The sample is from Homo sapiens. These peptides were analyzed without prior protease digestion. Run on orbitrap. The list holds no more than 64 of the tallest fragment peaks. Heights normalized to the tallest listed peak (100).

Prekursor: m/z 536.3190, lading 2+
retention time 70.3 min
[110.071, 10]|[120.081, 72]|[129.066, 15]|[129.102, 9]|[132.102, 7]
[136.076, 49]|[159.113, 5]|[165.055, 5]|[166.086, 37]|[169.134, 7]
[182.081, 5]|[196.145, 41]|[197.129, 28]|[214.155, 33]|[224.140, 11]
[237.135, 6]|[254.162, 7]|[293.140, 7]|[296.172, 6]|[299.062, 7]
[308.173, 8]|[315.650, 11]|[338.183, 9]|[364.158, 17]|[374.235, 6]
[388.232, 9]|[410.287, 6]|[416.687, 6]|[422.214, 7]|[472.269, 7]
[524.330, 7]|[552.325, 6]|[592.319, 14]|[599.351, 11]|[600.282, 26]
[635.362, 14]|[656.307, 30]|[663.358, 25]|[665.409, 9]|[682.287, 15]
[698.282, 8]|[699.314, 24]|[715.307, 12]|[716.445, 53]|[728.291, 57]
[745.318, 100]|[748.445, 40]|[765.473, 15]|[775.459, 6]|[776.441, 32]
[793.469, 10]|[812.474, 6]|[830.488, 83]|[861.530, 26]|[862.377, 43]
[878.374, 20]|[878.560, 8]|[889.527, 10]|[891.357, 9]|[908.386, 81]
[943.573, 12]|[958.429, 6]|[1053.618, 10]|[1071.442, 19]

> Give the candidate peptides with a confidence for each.
QINPRALLF, 99%

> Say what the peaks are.
166.09 y1, 716.45 y6, 830.49 y7, 943.57 y8, 793.47 b7, 224.14 b2-H2O, 338.18 b3-H2O, 592.32 b5-NH3, 296.17 b5-H2O^2+, 663.36 b6-NH3, 775.46 b7-H2O, 776.44 b7-NH3, 388.23 b7-H2O^2+, 889.53 b8-NH3, 214.16 a2, 765.47 a7, 120.08 immonium F

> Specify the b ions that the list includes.
b7.

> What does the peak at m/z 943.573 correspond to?
m/z 943.573 represents y8, namely the last 8 residues (INPRALLF), charge 1+.

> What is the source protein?
WD repeat-containing protein 7 (WDR7, Q9Y4E6), residues 53 to 61.